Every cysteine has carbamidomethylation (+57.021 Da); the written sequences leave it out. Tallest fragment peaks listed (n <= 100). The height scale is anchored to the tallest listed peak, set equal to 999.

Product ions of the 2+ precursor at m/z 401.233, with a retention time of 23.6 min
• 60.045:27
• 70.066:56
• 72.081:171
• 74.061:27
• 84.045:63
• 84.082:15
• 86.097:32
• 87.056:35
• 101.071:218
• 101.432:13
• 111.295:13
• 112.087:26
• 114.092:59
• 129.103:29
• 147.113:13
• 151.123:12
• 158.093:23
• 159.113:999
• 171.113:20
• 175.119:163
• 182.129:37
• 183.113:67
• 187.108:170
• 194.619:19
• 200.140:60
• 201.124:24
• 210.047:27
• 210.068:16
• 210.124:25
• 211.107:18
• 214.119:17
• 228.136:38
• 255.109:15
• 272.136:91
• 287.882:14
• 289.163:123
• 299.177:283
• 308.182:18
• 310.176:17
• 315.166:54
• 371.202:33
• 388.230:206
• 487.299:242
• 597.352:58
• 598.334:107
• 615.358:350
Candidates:
  SVQVVNR: 98%
PTMs: none
Calculated monoisotopic mass: 800.4505 Da
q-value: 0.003
Assignments:
a1	60.05
Imm-V	72.08
Imm-Q-NH3	84.05
Imm-N	87.06
Imm-Q	101.07
Imm-R-NH3	112.09
y1-NH3	158.09
a2	159.11
y1	175.12
b2	187.11
VQ-CO internal	200.14
VN internal	214.12
VQ internal	228.14
y2-NH3	272.14
y2	289.16
y5++	308.18
b3	315.17
y3-NH3	371.20
y3	388.23
y4	487.30
y5-NH3	598.33
y5	615.36

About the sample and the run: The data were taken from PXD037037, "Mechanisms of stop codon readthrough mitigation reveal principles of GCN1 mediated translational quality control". Species in the dataset: Caenorhabditis elegans and Homo sapiens. Digestion of the proteins employed trypsin. Run on Q Exactive HF, fragmented with HCD.